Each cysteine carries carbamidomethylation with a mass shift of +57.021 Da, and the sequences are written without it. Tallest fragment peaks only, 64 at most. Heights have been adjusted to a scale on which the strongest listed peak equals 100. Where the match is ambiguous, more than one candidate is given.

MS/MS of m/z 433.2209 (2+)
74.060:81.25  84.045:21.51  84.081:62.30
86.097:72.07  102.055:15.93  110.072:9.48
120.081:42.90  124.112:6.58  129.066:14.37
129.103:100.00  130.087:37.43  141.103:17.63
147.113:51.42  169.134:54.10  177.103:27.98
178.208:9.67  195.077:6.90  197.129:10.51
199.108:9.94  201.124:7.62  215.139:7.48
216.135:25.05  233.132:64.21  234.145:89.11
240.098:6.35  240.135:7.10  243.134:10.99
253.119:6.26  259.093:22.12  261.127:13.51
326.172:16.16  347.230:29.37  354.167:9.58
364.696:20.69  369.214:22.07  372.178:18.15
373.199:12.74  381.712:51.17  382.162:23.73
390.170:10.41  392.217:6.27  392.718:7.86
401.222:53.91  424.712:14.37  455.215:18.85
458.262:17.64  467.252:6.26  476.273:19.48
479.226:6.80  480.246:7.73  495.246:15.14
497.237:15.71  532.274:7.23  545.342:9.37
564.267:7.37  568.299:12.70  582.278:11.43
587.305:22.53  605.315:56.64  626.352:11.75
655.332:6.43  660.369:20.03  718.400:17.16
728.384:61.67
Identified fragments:
m/z 84.045: immonium E-H2O
m/z 84.081: immonium K-NH3
m/z 86.097: immonium L/I
m/z 102.055: immonium E
m/z 129.103: y1-H2O
m/z 130.087: y1-NH3
m/z 147.113: y1
m/z 197.129: b2-CH4SO
m/z 216.135: y2-H2O
m/z 233.132: a2
m/z 234.145: y2
m/z 261.127: b2
m/z 326.172: b3-CH4SO
m/z 347.230: y3
m/z 354.167: int(LEE-H2O)
m/z 372.178: int(LEE)
m/z 390.170: b3
m/z 401.222: p-CH4SO++
m/z 424.712: p-NH3++
m/z 455.215: b4-CH4SO
m/z 458.262: y4-H2O
m/z 476.273: y4
m/z 568.299: b5-CH4SO
m/z 587.305: y5-H2O
m/z 605.315: y5
m/z 655.332: b6-CH4SO
m/z 718.400: y6
Putative peptide: M[Oxidation]LEEISK, firm, 99%
PTMs: oxidation on M1
Molecular formula: C36H64N8O14S
Theoretical neutral mass: 864.4263 Da
Precursor error: +1.1 ppm
Explained intensity: 57%
Bond coverage: 6 of 6
Measured neutral mass: 864.427 Da
Residues the ladder does not order: none

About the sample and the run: The sample was taken from Borreliella burgdorferi. Sample conditions: run type: fraction series; strain: B31-5A4; extract: total proteome, high pH reversed-phase fractionation; fraction: fraction 9.